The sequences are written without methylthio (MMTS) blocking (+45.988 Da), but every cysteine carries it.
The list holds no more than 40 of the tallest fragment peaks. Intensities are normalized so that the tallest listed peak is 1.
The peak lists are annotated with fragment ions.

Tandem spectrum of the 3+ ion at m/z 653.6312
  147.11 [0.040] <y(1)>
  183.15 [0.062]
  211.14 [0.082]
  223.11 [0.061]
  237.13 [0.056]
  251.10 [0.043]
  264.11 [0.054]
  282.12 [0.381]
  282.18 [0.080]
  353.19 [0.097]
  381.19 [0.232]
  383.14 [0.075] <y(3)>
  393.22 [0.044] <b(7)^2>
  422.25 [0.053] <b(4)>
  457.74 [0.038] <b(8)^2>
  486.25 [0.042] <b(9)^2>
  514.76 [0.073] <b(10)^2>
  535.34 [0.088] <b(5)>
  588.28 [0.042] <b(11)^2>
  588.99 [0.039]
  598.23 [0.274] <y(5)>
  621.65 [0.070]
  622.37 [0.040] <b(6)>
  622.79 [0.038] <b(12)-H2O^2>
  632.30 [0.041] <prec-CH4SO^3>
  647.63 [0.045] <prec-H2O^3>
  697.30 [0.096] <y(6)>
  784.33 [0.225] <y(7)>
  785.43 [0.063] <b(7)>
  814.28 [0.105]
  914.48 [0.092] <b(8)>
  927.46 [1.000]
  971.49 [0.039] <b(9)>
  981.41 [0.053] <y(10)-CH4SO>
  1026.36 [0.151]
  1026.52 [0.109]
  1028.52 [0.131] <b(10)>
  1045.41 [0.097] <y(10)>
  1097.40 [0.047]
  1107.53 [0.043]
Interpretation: KGHVLSYEGGM[+15.9949]SVSQCSK
Conf.: 0.99
Not ruled out: n/a
Modified residues: oxidation on M11; Error: +1.1 ppm; Share of listed intensity explained: 39%; From protein: Nuclear receptor corepressor 2 (Ncor2, Q9WU42); Species: Mus musculus; Measured neutral mass: 1957.872 Da

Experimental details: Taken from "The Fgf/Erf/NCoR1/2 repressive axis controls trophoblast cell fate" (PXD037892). The specimen is from Mus musculus. Experimental condition: strain: TSGFP trophoblast stem cell line; material: trophoblast stem cells; genotype: Tbl1x-3xFlag overexpression; treatment: PD0325901; dose: 3 µM; extract: anti-FLAG co-immunoprecipitation of nuclear extract, on-bead digest; method: Orbitrap Fusion Lumos. The digest was prepared with trypsin. Spectra were acquired by HCD fragmentation.